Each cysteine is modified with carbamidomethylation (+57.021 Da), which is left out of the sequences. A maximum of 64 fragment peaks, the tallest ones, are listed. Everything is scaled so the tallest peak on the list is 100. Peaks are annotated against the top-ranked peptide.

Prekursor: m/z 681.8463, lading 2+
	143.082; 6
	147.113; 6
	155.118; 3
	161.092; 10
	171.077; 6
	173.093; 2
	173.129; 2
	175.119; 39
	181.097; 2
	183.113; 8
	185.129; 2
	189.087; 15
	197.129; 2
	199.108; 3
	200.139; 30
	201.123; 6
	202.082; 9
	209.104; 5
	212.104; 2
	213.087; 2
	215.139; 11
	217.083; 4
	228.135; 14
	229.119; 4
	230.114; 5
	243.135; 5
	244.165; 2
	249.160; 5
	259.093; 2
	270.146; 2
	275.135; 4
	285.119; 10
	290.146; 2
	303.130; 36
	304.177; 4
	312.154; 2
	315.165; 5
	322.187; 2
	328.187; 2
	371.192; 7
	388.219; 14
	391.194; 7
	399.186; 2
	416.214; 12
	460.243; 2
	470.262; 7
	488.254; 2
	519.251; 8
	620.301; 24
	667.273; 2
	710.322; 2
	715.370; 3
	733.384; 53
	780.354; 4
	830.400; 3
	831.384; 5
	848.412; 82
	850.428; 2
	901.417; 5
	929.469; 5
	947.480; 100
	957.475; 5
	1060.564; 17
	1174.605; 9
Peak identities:
* 175.119 = y1 +R
* 290.146 = y2 +D
* 391.194 = y3 +T
* 519.251 = y4 +Q
* 620.301 = y5 +T
* 733.384 = y6 +L
* 848.412 = y7 +D
* 947.480 = y8 +V
* 1060.564 = y9 +I
* 1174.605 = y10 +N
* 189.087 = b2 +TS
* 303.130 = b3 +N
* 416.214 = b4 +I
* 715.370 = y6-18
* 830.400 = y7-18
* 831.384 = y7-17
* 929.469 = y8-18
* 171.077 = b2-18
* 285.119 = b3-18
* 399.186 = b4-17
* 161.092 = a2
* 275.135 = a3
* 388.219 = a4
* 197.129 = internal LT-18
* 200.139 = internal NI-28
* 201.123 = internal DL-28
* 202.082 = internal SN
* 212.104 = internal TQ-18
* 215.139 = internal LT
* 217.083 = internal TD
* 228.135 = internal NI
* 229.119 = internal DL
* 230.114 = internal TQ
* 315.165 = internal SNI
* 328.187 = internal IVD
Likeliest peptide: TSNIVDLTQTDR
Certainty: firm
Modifications: none
Chemical formula: C55H95N17O23
Calculated mass: 1361.6787 Da
Mass error: -0.5 ppm
Matched intensity: 84%
Bonds covered: 10 of 11
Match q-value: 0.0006
Neutral mass: 1361.678 Da
Residues whose order the peaks leave open: T1-S2

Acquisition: The sample originates from Equus caballus. Cleavage enzyme: trypsin. Fragmentation | HCD.